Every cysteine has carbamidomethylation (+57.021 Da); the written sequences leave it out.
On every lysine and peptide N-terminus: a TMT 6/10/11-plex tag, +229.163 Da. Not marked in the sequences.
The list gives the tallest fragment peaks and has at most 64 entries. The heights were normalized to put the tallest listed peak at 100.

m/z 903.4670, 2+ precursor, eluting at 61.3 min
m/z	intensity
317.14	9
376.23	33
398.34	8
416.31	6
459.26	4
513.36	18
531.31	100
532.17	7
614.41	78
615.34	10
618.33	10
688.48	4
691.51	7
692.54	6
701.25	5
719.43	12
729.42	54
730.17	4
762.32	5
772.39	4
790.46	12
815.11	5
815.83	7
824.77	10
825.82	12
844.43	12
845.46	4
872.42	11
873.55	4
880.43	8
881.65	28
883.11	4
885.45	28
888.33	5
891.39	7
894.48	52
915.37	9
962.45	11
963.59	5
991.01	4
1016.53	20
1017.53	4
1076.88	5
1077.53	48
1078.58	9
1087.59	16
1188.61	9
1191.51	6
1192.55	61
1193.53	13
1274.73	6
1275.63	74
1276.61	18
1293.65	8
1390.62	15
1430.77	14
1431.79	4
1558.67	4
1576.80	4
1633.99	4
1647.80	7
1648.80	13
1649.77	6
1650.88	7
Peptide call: SVDSTATADDTHK [0.99]
Mods: only the fixed ones
Error: -0.8 ppm
Bond coverage: 12 of 12
From protein: Erbin (ERBIN, Q96RT1)
Position in protein: 747-759
Protein's organism: Homo sapiens
Residues the ladder does not order: none
Interpreted peaks: y1 376.23 | y2 513.36 | y3 614.41 | y4 729.42 | y5 844.43 | y6 915.37 | y7 1016.53 | y8 1087.59 | y9 1188.61 | y10 1275.63 | y11 1390.62 | b1 317.14 | b2 416.31 | b3 531.31 | b4 618.33 | b5 719.43 | b6 790.46 | b7 891.39 | b8 962.45 | b9 1077.53 | b10 1192.55 | b11 1293.65 | b12 1430.77 | b2-H2O 398.34 | b5-H2O 701.25 | b6-H2O 772.39 | a5 691.51 | prec-H2O^2+ 894.48 | b3 isotope 532.17 | y3 isotope 615.34 | y5 isotope 845.46 | b8 isotope 963.59 | y7 isotope 1017.53 | b9 isotope 1078.58 | b10 isotope 1193.53 | y10 isotope 1276.61 | b12 isotope 1431.79

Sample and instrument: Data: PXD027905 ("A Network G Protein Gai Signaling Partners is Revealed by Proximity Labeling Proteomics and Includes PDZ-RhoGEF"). Material from Homo sapiens was analysed. Proteins were subjected to digestion with trypsin. Instrument: Orbitrap Fusion, CID. Fragment tolerance: 0.5 m/z.